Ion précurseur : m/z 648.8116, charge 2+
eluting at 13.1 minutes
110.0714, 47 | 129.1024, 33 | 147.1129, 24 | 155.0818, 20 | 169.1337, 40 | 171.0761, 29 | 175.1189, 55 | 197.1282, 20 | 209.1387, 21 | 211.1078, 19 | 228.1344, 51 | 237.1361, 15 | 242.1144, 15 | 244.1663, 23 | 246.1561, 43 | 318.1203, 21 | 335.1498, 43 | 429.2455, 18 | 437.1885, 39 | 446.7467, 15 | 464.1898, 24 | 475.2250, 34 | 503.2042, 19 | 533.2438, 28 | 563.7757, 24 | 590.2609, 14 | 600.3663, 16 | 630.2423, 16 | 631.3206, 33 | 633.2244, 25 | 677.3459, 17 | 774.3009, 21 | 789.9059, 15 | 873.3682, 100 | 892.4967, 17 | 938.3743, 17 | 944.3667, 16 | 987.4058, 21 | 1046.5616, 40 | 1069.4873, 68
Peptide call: VQPVPGEN(+0.98)GGDAR, near certain
Chemical formula: C53H85N17O21
Calculated monoisotopic mass: 1295.6106 Da
Mass error: -1.5 ppm
Bond coverage: 5 of 12
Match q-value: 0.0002
Protein: Oxysterol-binding protein (OSBP, E1BPW1)
Position in protein: 656-668
Species: Bos taurus
Measured neutral mass: 1295.609 Da
Order not shown by the fragments: V1-Q2, P3-V4, P5-N8, G9-D11
Marked peaks: 175.1189 y(1), 246.1561 y(2), 475.2250 y(5), 873.3682 y(9), 437.1885 y(9)++, 1069.4873 y(11), 228.1344 b(2), 211.1078 b(2)-NH3

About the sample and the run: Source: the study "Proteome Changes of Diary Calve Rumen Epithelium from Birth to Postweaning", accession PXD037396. In terms of species, the sample is from Bos taurus. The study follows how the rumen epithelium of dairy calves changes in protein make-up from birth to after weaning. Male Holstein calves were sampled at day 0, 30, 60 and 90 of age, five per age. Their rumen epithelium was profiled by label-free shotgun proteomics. Sample conditions: strain: Holstein; material: rumen epithelium. Peptides were generated by digestion with trypsin. Instrument and fragmentation method: Q Exactive HF, HCD.